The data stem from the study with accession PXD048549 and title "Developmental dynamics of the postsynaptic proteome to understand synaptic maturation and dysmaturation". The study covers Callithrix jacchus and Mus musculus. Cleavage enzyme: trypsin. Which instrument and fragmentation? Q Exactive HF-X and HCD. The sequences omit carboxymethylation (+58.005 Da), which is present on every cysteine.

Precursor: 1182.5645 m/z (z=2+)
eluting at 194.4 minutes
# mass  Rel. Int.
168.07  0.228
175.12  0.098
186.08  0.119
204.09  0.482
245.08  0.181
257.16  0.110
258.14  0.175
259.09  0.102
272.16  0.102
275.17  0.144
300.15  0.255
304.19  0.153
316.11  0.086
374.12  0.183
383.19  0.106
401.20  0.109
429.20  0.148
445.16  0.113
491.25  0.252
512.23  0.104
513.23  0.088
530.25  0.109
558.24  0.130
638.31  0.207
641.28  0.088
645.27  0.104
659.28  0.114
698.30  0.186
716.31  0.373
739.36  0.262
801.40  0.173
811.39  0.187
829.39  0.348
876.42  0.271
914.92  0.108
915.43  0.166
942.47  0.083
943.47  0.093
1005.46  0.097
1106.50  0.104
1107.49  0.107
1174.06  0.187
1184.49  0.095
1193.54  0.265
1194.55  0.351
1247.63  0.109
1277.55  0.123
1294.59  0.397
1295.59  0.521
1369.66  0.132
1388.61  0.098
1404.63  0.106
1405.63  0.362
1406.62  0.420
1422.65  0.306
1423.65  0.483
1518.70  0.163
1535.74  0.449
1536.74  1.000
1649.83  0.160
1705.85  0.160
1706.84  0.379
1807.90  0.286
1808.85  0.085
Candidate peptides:
- LADEETGIIQTSTEHTFSEQK (99%)
Error: +0.7 ppm | Intensity explained: 64% | Bonds covered: 16 of 20 | Protein match: Microtubule-associated protein (MAP2, A0A2R8P7U8) | Measured neutral mass: 2363.114 Da | Stretches of unproven order: L1-D3, S18-E19, Q20-K21
What each peak is:
m/z 275.17: y2
m/z 491.25: y4
m/z 638.31: y5
m/z 739.36: y6
m/z 876.42: y7
m/z 1005.46: y8
m/z 1106.50: y9
m/z 1193.54: y10
m/z 1294.59: y11
m/z 1422.65: y12
m/z 1535.74: y13
m/z 1705.85: y15
m/z 300.15: b3
m/z 429.20: b4
m/z 558.24: b5
m/z 659.28: b6
m/z 716.31: b7
m/z 829.39: b8
m/z 942.47: b9
m/z 257.16: y2-H2O
m/z 258.14: y2-NH3
m/z 1277.55: y11-NH3
m/z 1404.63: y12-H2O
m/z 1405.63: y12-NH3
m/z 1518.70: y13-NH3
m/z 641.28: b6-H2O
m/z 698.30: b7-H2O
m/z 811.39: b8-H2O
m/z 272.16: a3
m/z 401.20: a4
m/z 530.25: a5
m/z 801.40: a8
m/z 245.08: internal DE
m/z 259.09: internal EE
m/z 316.11: internal ADE
m/z 374.12: internal DEE
m/z 445.16: internal ADEE
m/z 943.47: b9 M+1
m/z 1194.55: y10 M+1
m/z 1295.59: y11 M+1
m/z 1423.65: y12 M+1